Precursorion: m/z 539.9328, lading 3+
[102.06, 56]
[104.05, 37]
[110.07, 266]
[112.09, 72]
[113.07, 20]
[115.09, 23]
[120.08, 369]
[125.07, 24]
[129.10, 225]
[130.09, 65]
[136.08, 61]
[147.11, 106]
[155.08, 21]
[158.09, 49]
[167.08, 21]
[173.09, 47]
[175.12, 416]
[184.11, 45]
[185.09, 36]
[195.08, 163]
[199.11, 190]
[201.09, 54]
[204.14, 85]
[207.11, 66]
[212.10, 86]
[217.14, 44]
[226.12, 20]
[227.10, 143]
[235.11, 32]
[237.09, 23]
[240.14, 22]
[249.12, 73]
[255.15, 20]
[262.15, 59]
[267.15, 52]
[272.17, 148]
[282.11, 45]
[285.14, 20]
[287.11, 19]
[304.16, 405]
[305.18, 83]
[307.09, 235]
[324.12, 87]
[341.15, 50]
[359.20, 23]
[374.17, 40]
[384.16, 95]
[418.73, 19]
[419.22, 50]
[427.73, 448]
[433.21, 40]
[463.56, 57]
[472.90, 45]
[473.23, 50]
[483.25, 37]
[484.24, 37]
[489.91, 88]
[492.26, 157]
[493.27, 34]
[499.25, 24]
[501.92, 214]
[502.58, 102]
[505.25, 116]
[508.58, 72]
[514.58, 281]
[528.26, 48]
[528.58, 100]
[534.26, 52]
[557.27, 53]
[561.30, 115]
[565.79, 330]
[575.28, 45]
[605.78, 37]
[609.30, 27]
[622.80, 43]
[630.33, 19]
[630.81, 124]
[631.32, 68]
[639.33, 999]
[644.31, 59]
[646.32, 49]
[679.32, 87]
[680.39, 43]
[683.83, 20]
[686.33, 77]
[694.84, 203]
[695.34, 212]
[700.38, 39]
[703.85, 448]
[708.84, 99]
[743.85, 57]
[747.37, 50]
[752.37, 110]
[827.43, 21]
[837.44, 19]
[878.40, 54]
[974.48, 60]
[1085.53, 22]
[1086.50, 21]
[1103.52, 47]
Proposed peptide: NPEFFEHRKEER
Estimated confidence: 0.99
Alternatives: n/a
Modifications: none
Theoretical neutral mass: 1616.7696 Da
Mass error: +4.3 ppm
Bond coverage: 11 of 11
From protein: Bifunctional 3'-phosphoadenosine 5'-phosphosulfate synthase 1 (PAPSS1, O43252)
Species: Homo sapiens
Neutral mass: 1616.777 Da
Fragment assignments: 175.12 -> y1; 304.16 -> y2; 433.21 -> y3; 561.30 -> y4; 359.20 -> y5++; 427.73 -> y6++; 492.26 -> y7++; 565.79 -> y8++; 639.33 -> y9++; 703.85 -> y10++; 752.37 -> y11++; 501.92 -> y11+++; 212.10 -> b2; 341.15 -> b3; 158.09 -> y1-NH3; 700.38 -> y5-NH3; 837.44 -> y6-NH3; 418.73 -> y6-H2O++; 419.22 -> y6-NH3++; 483.25 -> y7-H2O++; 557.27 -> y8-NH3++; 630.33 -> y9-H2O++; 630.81 -> y9-NH3++; 694.84 -> y10-H2O++; 695.34 -> y10-NH3++; 743.85 -> y11-NH3++; 195.08 -> b2-NH3; 324.12 -> b3-NH3; 184.11 -> a2; 534.26 -> precursor-NH3+++; 199.11 -> int(PE-CO); 227.10 -> int(PE); 374.17 -> int(PEF); 102.06 -> immonium E; 110.07 -> immonium H; 112.09 -> immonium R-NH3; 120.08 -> immonium F

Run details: Sample: Homo sapiens. Experimental condition: material: cell line; strain: IOSE397. The peptides result from digestion with trypsin. Fragmentation method: HCD.